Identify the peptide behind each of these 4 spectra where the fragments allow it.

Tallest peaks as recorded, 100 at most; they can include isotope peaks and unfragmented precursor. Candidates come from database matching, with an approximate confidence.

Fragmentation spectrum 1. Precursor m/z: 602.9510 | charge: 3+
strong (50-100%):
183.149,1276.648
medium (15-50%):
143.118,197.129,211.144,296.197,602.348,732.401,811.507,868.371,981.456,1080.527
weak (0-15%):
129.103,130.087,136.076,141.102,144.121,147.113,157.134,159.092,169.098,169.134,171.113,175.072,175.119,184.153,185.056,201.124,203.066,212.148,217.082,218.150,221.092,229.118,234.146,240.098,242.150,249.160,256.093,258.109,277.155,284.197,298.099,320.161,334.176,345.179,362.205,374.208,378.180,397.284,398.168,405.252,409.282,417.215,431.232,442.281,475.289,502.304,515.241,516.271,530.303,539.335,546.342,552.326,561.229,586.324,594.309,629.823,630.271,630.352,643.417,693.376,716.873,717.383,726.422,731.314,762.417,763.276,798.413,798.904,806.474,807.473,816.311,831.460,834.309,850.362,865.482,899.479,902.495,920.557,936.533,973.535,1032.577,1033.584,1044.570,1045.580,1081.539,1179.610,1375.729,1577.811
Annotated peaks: 129.103 = y1-H2O, 130.087 = y1-NH3, 147.113 = y1, 175.072 = a2, 185.056 = b2-H2O, 203.066 = b2, 234.146 = y2, 256.093 = b3-H2O, 345.179 = y3-NH3, 362.205 = y3, 475.289 = y4, 586.324 = y5-NH3, 763.276 = b8, 831.460 = y7, 834.309 = b9, 902.495 = y8, 973.535 = y9, 1044.570 = y10
Matches:
1. DSASDTDAAAAVEQLQSK (confidence 99%)

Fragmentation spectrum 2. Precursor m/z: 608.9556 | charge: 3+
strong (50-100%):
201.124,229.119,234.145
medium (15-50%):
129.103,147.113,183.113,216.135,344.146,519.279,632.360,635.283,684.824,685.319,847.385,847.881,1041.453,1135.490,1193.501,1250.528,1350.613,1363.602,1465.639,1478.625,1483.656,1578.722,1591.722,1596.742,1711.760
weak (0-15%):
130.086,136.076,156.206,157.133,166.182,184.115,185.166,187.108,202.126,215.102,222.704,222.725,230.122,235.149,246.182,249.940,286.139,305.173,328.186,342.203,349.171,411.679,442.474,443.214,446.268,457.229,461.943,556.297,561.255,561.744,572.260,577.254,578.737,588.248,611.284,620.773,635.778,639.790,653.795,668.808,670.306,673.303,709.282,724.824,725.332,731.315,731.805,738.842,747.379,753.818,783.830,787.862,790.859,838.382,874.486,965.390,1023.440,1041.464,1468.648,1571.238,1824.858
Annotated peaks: 129.103 = y1-H2O, 130.086 = y1-NH3, 147.113 = y1, 187.108 = internal DV-CO, 201.124 = a2, 202.126 = a2 isotope, 215.102 = internal DV, 216.135 = y2-H2O, 229.119 = b2, 230.122 = b2 isotope, 234.145 = y2, 235.149 = y2 isotope, 286.139 = internal DLG, 328.186 = internal LDV, 342.203 = b3, 344.146 = internal DLD, 349.171 = y3, 443.214 = internal DLDV, 457.229 = b4, 519.279 = y5, 556.297 = b5, 578.737 = y11^2, 632.360 = y6, 635.283 = y12^2, 684.824 = y13^2, 747.379 = y7, 847.385 = y16-H2O^2, 847.881 = y16-H2O^2 isotope, 1193.501 = b11, 1350.613 = y13-H2O, 1363.602 = b13, 1465.639 = y14-H2O, 1483.656 = y14, 1578.722 = y15-H2O, 1591.722 = b15, 1596.742 = y15, 1711.760 = y16, 1824.858 = precursor
Matches:
1. LDLDVLDGAQDLGLDSK, carrying a calcium ion in place of two protons (+37.947 Da) at an undetermined site (confidence 90%)

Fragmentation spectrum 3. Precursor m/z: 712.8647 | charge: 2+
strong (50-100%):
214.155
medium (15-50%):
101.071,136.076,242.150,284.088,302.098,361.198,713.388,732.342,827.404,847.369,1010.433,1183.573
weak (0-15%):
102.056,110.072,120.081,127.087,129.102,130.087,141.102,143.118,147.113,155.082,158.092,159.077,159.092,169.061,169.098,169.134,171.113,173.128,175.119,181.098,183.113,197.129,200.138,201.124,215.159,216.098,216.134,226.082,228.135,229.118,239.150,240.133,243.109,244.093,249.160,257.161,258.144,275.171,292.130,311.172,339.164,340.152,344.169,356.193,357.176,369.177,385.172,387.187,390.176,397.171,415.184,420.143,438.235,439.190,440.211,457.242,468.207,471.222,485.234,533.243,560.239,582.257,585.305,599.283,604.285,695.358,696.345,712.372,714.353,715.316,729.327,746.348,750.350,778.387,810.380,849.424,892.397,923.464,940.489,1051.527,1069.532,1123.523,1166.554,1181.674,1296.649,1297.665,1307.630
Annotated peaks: 101.071 = a1, 102.056 = E immonium, 120.081 = F immonium, 129.102 = y1-H2O, 130.087 = y1-NH3, 136.076 = Y immonium, 147.113 = y1, 200.138 = internal LN-CO, 214.155 = a2, 215.159 = a2 isotope, 216.098 = internal NE-CO, 226.082 = internal NE-H2O, 228.135 = internal LN, 242.150 = b2, 243.109 = internal NQ, 244.093 = internal NE, 257.161 = y2-H2O, 258.144 = y2-NH3, 275.171 = y2, 292.130 = internal YQ, 339.164 = b3-NH3, 356.193 = b3, 357.176 = internal LNE, 390.176 = internal NQF, 438.235 = y3, 457.242 = a4, 468.207 = b4-NH3, 471.222 = internal NEIN, 485.234 = b4, 585.305 = y4, 810.380 = y6-NH3, 827.404 = y6, 923.464 = y7-NH3, 940.489 = y7, 1051.527 = y8-H2O, 1069.532 = y8, 1166.554 = y9-NH3, 1183.573 = y9, 1296.649 = y10
Matches:
1. [Carbamidomethyl]-ALNEINQFYQK (confidence 80%)

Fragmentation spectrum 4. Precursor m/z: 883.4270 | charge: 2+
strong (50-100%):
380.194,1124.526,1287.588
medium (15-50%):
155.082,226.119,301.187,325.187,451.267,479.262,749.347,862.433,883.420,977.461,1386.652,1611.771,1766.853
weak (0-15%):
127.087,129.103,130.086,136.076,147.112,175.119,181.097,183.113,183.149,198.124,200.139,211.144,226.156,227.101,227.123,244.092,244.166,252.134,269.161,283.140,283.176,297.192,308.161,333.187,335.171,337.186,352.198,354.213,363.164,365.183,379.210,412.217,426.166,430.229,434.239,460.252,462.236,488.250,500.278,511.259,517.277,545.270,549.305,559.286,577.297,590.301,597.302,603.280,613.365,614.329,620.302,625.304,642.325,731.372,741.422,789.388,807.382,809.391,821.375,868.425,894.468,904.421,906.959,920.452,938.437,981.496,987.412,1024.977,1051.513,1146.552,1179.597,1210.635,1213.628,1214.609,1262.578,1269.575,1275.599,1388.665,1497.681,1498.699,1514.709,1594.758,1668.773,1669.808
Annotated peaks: 127.087 = a2, 129.103 = y1-H2O, 130.086 = y1-NH3, 136.076 = Y immonium, 147.112 = y1, 155.082 = b2, 198.124 = internal PQ-CO, 226.119 = internal PQ, 226.156 = y2-H2O, 227.123 = internal PQ isotope, 244.166 = y2, 252.134 = b3, 283.140 = internal GPQ, 283.176 = y3-H2O, 301.187 = y3, 325.187 = internal PQV, 352.198 = a4, 363.164 = b4-NH3, 380.194 = b4, 412.217 = y4-H2O, 426.166 = internal YFD, 430.229 = y4, 451.267 = a5, 462.236 = b5-NH3, 479.262 = b5, 488.250 = internal PQVY, 603.280 = y5-NH3, 614.329 = a6, 620.302 = y5, 625.304 = b6-NH3, 642.325 = b6, 749.347 = y6, 789.388 = b7, 862.433 = y7, 883.420 = precursor^2, 904.421 = b8, 977.461 = y8, 1124.526 = y9, 1146.552 = b10, 1269.575 = y10-H2O, 1287.588 = y10, 1386.652 = y11, 1497.681 = y12-NH3, 1514.709 = y12, 1594.758 = y13-NH3, 1611.771 = y13, 1668.773 = y14
Matches:
1. PGPQVYFDIEW[Trp->Kynurenin]EGPK (confidence 90%)

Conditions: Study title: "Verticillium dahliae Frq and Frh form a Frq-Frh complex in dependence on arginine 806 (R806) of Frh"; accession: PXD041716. The sample derives from Verticillium dahliae JR2. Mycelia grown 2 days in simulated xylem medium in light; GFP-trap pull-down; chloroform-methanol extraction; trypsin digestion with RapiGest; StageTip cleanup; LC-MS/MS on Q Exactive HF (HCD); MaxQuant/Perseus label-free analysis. Protease for the digest: trypsin. Data acquired on Q Exactive HF. Charge deconvolution was applied to those fragments whose charge was readable.